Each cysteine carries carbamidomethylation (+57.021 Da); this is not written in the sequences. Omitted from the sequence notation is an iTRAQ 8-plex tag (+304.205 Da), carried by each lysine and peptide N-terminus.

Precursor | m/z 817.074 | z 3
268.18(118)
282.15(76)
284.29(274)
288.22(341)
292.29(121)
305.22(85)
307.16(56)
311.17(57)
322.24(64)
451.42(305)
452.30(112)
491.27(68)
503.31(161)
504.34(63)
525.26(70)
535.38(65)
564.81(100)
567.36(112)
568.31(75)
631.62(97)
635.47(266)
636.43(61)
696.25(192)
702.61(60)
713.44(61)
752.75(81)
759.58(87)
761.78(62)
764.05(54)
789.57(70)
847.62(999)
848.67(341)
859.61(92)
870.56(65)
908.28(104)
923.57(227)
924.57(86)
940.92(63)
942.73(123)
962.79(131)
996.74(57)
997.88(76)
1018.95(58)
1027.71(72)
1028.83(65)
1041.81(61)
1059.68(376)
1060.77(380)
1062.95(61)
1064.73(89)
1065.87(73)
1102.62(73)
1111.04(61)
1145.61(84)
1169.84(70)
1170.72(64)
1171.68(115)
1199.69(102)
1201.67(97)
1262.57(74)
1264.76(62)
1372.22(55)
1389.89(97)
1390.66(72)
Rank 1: M[Oxidation]N[Deamidated]GALDHSDQPDPDAIK, 0.90
Modified residues: oxidation on M1 and deamidation on N2; Elemental formula: C89[13C]14H165N27[15N]2O37S; Explained intensity: 51%; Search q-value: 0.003; Neutral mass: 2448.200 Da
Fragment assignments:
268.18(118) ?
282.15(76) ?
284.29(274) b2++
288.22(341) ?
292.29(121) ?
305.22(85) ?
307.16(56) ?
311.17(57) ?
322.24(64) ?
451.42(305) y1+
452.30(112) ?
491.27(68) ?
503.31(161) ?
504.34(63) ?
525.26(70) ?
535.38(65) ?
564.81(100) ?
567.36(112) b2+
568.31(75) ?
631.62(97) ?
635.47(266) y3+
636.43(61) y3+ isotope
696.25(192) b10++
702.61(60) ?
713.44(61) ?
752.75(81) ?
759.58(87) ?
761.78(62) ?
764.05(54) y11++
789.57(70) ?
847.62(999) y5+
848.67(341) y5+ isotope
859.61(92) ?
870.56(65) ?
908.28(104) b14++
923.57(227) b6+
924.57(86) b6+ isotope
940.92(63) ?
942.73(123) ?
962.79(131) y6+
996.74(57) ?
997.88(76) ?
1018.95(58) ?
1027.71(72) ?
1028.83(65) ?
1041.81(61) ?
1059.68(376) y7+
1060.77(380) b7+
1062.95(61) ?
1064.73(89) ?
1065.87(73) ?
1102.62(73) ?
1111.04(61) ?
1145.61(84) ?
1169.84(70) ?
1170.72(64) ?
1171.68(115) ?
1199.69(102) ?
1201.67(97) ?
1262.57(74) b9+
1264.76(62) ?
1372.22(55) ?
1389.89(97) y10+
1390.66(72) ?

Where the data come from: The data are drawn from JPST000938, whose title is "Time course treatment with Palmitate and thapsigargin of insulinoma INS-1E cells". Derived from Rattus rattus. Sample conditions: material: INS-1E insulinoma cells; strain: INS-1E. Enzyme: trypsin. MS instrument: LTQ Orbitrap Velos | fragmentation: CID. Fragment m/z values are accurate only to about 0.5.